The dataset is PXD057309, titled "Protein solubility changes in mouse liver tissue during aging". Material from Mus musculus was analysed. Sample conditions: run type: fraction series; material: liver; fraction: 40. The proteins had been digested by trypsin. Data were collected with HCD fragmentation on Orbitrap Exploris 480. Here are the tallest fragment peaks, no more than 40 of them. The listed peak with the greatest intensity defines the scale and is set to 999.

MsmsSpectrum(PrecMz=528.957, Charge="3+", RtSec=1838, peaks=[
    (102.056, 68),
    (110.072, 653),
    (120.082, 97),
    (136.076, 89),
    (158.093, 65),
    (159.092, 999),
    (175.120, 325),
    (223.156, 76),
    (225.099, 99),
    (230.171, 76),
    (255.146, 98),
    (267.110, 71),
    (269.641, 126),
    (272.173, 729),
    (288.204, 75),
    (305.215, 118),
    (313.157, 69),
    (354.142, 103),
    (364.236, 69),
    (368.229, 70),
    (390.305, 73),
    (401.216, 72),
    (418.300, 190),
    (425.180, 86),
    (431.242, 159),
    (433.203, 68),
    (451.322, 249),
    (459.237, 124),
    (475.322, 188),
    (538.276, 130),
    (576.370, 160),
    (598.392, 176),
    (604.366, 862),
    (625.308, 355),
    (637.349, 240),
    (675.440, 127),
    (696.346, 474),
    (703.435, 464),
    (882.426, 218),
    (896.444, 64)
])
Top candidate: [TMTpro]-IGEVWASHEPR, 99%
PTMs: a TMTpro tag on the N-terminus
Theoretical neutral mass: 1583.8381 Da
Precursor neutral mass: 1583.849 Da
Assigned peaks: 175.120 [y1], 272.173 [y2], 401.216 [y3], 538.276 [y4], 269.641 [y4++], 625.308 [y5], 313.157 [y5++], 696.346 [y6], 882.426 [y7], 418.300 [b1], 475.322 [b2], 604.366 [b3], 703.435 [b4], 158.093 [y1-NH3], 255.146 [y2-NH3], 433.203 [y7-NH3++], 390.305 [a1], 576.370 [a3], 675.440 [a4], 225.099 [int(SH)], 267.110 [int(HE)], 354.142 [int(SHE)], 425.180 [int(ASHE)], 102.056 [imm E], 110.072 [imm H], 159.092 [imm W], 305.215 [whole tag]